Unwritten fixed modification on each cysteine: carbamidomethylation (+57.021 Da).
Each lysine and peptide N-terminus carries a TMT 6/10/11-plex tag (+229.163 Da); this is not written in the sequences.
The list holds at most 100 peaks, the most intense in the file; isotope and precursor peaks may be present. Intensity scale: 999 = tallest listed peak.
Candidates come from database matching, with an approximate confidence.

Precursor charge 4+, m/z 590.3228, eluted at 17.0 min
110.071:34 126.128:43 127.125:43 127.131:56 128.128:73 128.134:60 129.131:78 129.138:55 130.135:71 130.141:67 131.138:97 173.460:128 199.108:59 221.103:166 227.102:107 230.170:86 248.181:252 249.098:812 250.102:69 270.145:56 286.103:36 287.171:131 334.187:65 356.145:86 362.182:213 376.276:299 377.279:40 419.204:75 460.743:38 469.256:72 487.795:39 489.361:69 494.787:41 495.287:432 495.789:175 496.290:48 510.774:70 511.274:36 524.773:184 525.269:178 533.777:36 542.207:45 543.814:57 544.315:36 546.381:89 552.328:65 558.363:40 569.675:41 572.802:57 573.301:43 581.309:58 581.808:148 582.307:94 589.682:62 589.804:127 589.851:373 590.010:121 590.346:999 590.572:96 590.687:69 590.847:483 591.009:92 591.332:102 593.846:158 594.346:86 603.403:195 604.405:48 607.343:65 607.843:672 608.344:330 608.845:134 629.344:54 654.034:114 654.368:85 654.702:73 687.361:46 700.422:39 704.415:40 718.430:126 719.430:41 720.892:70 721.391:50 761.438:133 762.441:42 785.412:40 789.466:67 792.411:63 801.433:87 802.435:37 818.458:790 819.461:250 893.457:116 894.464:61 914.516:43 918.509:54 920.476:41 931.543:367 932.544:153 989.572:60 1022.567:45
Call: KEASDPQPEEADGGLK, probability 0.99
Modifications: only the fixed ones
Formula: C93[13C]12H171N22[15N]3O35
Mass error: -2.6 ppm
Explained intensity: 32%
Bonds covered: 10 of 15
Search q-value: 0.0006
Source protein: F-actin-capping protein subunit alpha-1 (CAPZA1, P52907)
Location: 103-118
Species: Homo sapiens
Neutral mass: 2357.262 Da
Residues whose order the peaks leave open: K1-D5, P8-E9
Labelled peaks: 126.13 reporter | 127.13 reporter | 127.13 reporter | 128.13 reporter | 128.13 reporter | 129.13 reporter | 129.14 reporter | 130.14 reporter | 130.14 reporter | 131.14 reporter | 230.17 tag ion | 356.15 PEE internal | 376.28 y1 | 377.28 y1 iso1 | 489.36 y2 | 495.29 b5²⁺ | 495.79 b5²⁺ iso1 | 496.29 b5²⁺ iso2 | 542.21 PEEAD internal | 543.81 b6²⁺ | 544.32 b6²⁺ iso1 | 546.38 y3 | 572.80 y9²⁺ | 573.30 y9²⁺ iso1 | 603.40 y4 | 604.41 y4 iso1 | 607.84 b7²⁺ | 608.34 b7²⁺ iso1 | 608.85 b7²⁺ iso2 | 700.42 y5-H2O | 718.43 y5 | 719.43 y5 iso1 | 720.89 b9²⁺ | 721.39 b9²⁺ iso1 | 785.41 b10²⁺ | 789.47 y6 | 918.51 y7 | 989.57 b5

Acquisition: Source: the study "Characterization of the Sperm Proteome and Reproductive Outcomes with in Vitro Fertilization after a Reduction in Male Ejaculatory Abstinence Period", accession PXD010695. The sample was sourced from Homo sapiens. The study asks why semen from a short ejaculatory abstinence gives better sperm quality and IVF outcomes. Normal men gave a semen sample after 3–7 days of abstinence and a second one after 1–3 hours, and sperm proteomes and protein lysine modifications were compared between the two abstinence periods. Sample details: material: sperm from semen; clinical group: normal. The peptides result from digestion with trypsin. Tandem mass spectra were obtained on Orbitrap Fusion by means of HCD fragmentation.